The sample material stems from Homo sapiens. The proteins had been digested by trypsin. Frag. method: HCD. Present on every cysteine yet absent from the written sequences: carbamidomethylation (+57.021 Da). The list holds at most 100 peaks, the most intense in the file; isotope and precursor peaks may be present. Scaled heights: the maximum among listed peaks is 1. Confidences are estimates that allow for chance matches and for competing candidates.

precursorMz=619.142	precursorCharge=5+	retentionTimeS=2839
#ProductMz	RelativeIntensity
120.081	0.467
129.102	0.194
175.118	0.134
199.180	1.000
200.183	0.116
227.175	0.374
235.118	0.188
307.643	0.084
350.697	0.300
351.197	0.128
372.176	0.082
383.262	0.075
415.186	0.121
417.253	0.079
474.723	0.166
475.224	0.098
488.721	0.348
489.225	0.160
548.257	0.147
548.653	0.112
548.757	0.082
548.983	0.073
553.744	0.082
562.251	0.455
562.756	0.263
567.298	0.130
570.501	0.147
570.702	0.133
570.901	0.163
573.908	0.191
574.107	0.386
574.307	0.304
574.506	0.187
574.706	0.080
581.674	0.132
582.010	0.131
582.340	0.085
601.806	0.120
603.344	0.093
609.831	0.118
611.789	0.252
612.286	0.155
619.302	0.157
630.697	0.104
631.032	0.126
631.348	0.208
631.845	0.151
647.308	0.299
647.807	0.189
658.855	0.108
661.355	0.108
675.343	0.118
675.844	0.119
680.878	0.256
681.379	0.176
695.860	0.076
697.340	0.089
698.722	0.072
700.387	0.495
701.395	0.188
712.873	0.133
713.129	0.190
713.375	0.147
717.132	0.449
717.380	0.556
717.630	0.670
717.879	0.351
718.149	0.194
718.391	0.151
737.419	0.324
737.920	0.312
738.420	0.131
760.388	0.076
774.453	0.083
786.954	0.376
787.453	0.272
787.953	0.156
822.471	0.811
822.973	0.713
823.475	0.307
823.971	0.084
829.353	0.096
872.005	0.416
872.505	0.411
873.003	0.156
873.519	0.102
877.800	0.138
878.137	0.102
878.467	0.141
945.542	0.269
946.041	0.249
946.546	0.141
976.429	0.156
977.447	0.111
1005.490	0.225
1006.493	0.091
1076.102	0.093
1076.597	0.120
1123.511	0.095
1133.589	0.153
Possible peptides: {"ILPHHQNTGGFFVAVLVKKSSMPWNKR": 0.99}
Mods: none; Elemental formula: C143H223N41O34S; Organism: Homo sapiens; Neutral mass: 3090.674 Da
Labelled peaks:
175.118: y1 +R
417.253: y3 +NK
700.387: y5 +PW
350.697: y5++
1005.490: y8 +SSM
1133.589: y9 +K
567.298: y9++
631.348: y10++ +K
680.878: y11++ +V
737.419: y12++ +L
786.954: y13++ +V
822.471: y14++ +A
548.653: y14+++
872.005: y15++ +V
581.674: y15+++
945.542: y16++ +F
630.697: y16+++
698.722: y18+++ +GF
1076.102: y19++ +G
877.800: y23+++
573.908: y25^5 +PH
227.175: b2 +IL
601.806: b11++
675.343: b12++ +F
760.388: b14++ +VA
199.180: a2
235.118: internal-PH
372.176: internal-PHH
383.262: internal-VAVL
120.081: imm(F)
200.183: a2 isotope
351.197: y5++ isotope
548.983: y14+++ isotope
574.107: y25^5 isotope
574.307: y25^5 2nd isotope
574.506: y25^5 3rd isotope
582.010: y15+++ isotope
582.340: y15+++ 2nd isotope
631.032: y16+++ isotope
631.845: y10++ isotope
675.844: b12++ isotope
681.379: y11++ isotope
701.395: y5 isotope
737.920: y12++ isotope
738.420: y12++ 2nd isotope
787.453: y13++ isotope
787.953: y13++ 2nd isotope
822.973: y14++ isotope
823.475: y14++ 2nd isotope
823.971: y14++ 3rd isotope
872.505: y15++ isotope
873.003: y15++ 2nd isotope
878.137: y23+++ isotope
878.467: y23+++ 2nd isotope
946.041: y16++ isotope
946.546: y16++ 2nd isotope
1006.493: y8 isotope
1076.597: y19++ isotope